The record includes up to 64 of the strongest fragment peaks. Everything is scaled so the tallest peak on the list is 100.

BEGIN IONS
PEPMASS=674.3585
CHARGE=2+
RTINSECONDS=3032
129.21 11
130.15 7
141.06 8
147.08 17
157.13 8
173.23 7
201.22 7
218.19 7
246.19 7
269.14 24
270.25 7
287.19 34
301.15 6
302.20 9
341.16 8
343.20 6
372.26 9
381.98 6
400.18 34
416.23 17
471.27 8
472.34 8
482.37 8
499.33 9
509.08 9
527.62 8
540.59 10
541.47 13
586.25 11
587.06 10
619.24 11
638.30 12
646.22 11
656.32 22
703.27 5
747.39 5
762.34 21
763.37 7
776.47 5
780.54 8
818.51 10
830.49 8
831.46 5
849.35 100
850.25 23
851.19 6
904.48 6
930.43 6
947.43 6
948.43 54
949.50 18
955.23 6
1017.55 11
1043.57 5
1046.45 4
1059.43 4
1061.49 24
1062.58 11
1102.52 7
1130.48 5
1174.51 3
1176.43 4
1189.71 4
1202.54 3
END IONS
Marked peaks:
y1 +K: 147.08
y2 +V: 246.19
y4 +GL: 416.23
y8: 762.34
y9 +S: 849.35
y10 +V: 948.43
y11 +L: 1061.49
y12 +Q: 1189.71
b3 +GTQ: 287.19
b4 +L: 400.18
b5 +V: 499.33
b6 +S: 586.25
b12: 1102.52
y3-H2O: 341.16
y10-H2O: 930.43
y11-H2O: 1043.57
b2-H2O: 141.06
b3-H2O: 269.14
b7-NH3: 656.32
a4: 372.26
a5: 471.27
y8 13C: 763.37
y9 13C: 850.25
y10 13C: 949.50
y11 13C: 1062.58
Likeliest peptide: GTQLVSSGSDGLVK [99%]
Mods: none; Formula: C56H98N16O22; Precursor mass error: -1.3 ppm; Share of listed intensity explained: 63%; Bond coverage: 8 of 13; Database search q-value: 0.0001; Protein: Transducin beta-like protein 3 (tbl3, Q5U3Q5); Organism: Danio rerio; Measured neutral mass: 1346.702 Da; Order not shown by the fragments: G1-T2, S7-D10, G11-L12

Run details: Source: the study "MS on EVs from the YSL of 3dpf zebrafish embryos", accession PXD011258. The material is from Danio rerio. Experimental condition: material: extracellular vesicles. The digest was prepared with trypsin. The instrument in this experiment was LTQ Orbitrap; ions were fragmented by HCD. MS2 resolution: low (0.5 m/z tolerance).